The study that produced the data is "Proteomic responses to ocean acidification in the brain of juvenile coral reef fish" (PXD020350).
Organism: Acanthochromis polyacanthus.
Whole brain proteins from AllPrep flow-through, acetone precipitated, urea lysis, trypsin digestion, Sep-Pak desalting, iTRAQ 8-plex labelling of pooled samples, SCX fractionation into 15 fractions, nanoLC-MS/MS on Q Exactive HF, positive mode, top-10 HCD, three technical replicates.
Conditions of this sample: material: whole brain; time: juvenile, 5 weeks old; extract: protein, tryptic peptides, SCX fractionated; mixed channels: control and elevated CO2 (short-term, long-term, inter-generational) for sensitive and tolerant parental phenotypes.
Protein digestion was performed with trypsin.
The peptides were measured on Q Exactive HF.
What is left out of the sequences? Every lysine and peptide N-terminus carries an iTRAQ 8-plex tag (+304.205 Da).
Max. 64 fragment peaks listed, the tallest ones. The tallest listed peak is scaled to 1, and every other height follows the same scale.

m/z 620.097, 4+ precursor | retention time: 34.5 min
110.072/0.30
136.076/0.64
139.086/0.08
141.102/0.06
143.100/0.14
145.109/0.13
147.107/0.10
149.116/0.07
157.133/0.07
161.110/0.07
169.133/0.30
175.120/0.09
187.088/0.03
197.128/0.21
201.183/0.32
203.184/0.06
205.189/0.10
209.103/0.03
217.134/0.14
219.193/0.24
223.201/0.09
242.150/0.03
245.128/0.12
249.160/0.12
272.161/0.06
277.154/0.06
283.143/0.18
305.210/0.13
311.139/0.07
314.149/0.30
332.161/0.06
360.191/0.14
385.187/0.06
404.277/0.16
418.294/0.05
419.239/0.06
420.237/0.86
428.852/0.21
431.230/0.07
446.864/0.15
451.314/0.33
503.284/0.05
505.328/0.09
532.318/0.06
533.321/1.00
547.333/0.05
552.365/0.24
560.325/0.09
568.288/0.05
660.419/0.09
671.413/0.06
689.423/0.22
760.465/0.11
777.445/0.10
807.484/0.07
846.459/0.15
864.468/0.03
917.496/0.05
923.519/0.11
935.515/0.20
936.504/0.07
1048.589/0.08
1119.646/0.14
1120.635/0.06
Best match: DIPFSAIYFPVYAHTK
Match confidence: 99%
Alternatives: none
Calculated mass: 2476.3616 Da; Backbone bonds with an ion: 12 of 15; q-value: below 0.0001; Neutral mass: 2476.359 Da; Stretches of unproven order: P3-F4, Y8-F9, P10-V11
What each peak is:
110.072 → imm. H
136.076 → imm. Y
169.133 → PV-CO internal
197.128 → PV internal
209.103 → AH internal
217.134 → PF-CO internal
245.128 → PF internal
249.160 → IY-CO internal
272.161 → SAI internal
277.154 → IY internal
283.143 → YF-CO internal
305.210 → cleaved tag
311.139 → YF internal
314.149 → PFS-H2O internal
332.161 → PFS internal
360.191 → PVY internal
420.237 → b1
431.230 → PVYA internal
451.314 → y1
503.284 → y6-NH3++
505.328 → a2
533.321 → b2
552.365 → y2
560.325 → y7++
568.288 → PVYAH internal
671.413 → y3-H2O
689.423 → y3
760.465 → y4
777.445 → b4
846.459 → b5-H2O
864.468 → b5
917.496 → b6-H2O
923.519 → y5
935.515 → b6
1048.589 → b7
1119.646 → y7